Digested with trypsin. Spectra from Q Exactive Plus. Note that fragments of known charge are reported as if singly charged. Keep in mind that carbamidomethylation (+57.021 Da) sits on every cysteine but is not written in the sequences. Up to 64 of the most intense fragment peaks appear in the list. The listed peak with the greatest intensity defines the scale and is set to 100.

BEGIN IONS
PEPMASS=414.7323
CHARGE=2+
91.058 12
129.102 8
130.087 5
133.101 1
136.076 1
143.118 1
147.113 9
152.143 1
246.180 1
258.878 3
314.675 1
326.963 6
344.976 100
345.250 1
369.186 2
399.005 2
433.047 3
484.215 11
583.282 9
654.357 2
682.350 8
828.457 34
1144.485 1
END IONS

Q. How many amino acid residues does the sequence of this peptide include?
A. 7 residues in total.

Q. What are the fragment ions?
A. 129.102: y1-H2O | 130.087: y1-NH3 | 147.113: y1 | 246.180: y2 | 345.250: y3 | 369.186: b3 | 484.215: b4 | 583.282: b5 | 654.357: a6 | 682.350: b6 | 828.457: parent

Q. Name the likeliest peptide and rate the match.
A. RPN[Deamidated]DVVK
Est. probability: 98%

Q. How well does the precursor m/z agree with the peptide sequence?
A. Taking 414.7323 as the calculated m/z, the error equals -0.1 ppm.

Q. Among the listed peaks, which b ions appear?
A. b3, b4, b5 and b6.

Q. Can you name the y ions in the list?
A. y1, y2 and y3.